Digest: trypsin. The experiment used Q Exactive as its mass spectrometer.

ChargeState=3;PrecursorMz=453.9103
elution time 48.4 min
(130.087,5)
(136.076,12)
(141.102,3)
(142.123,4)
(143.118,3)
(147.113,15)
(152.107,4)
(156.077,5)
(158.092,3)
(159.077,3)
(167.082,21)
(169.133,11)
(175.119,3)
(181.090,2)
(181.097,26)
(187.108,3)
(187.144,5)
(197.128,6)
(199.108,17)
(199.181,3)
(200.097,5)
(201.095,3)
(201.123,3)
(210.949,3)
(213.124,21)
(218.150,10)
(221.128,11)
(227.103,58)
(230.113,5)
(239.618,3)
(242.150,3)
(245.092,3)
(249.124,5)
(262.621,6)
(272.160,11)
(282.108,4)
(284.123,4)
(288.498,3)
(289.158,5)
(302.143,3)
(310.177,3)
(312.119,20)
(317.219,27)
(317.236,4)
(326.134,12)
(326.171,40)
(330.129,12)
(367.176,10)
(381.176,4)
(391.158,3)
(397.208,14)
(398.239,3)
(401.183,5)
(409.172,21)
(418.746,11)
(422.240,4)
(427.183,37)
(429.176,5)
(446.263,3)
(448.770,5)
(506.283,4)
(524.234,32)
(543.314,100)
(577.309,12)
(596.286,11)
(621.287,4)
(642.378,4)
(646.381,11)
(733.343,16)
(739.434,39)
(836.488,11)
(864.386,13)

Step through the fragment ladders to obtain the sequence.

The precursor at m/z 453.9103 with charge 3+ has a neutral mass of 1358.709 Da.

With water plus a proton (19.018) as the starting point, the y ladder from the C-terminus reads:
y1 147.113: +128.095 = K
y2 218.150: +71.037 = A
y3 317.219: +99.069 = V
y4 446.263: +129.044 = E
y5 543.314: +97.051 = P
y6 642.378: +99.064 = V
y7 739.434: +97.056 = P
y8 836.488: +97.054 = P
From the last y ion up to MH+: 523.23 = a gap of unknown composition

b series, read from the N-terminus, beginning at a proton (1.007):
b? 330.129: +329.122 = a gap of unknown composition
b? 427.183: +97.054 = P
b? 524.234: +97.051 = P
b? 621.287: +97.053 = P

That gives [gap 329.122]PPPPVPEVAK; these steps do not settle the rest.

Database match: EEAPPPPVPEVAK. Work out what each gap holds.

Gap 329.122 -> EEA (329.122)
Calculated mass 1358.708 Da; observed 1358.709 Da.

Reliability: 0.99
Matched peaks:
- 130.09: y1-NH3
- 147.11: y1
- 169.13: internal-PV-CO
- 197.13: internal-PV
- 199.11: internal-PE-CO
- 201.12: y2-NH3
- 218.15: y2
- 227.10: internal-PE
- 272.16: y5++
- 312.12: b3-H2O
- 317.22: y3
- 326.17: internal-VPE
- 330.13: b3
- 397.21: internal-PEVA
- 409.17: b4-H2O
- 418.75: y8++
- 427.18: b4
- 446.26: y4
- 524.23: b5
- 543.31: y5
- 621.29: b6
- 642.38: y6
- 739.43: y7
- 836.49: y8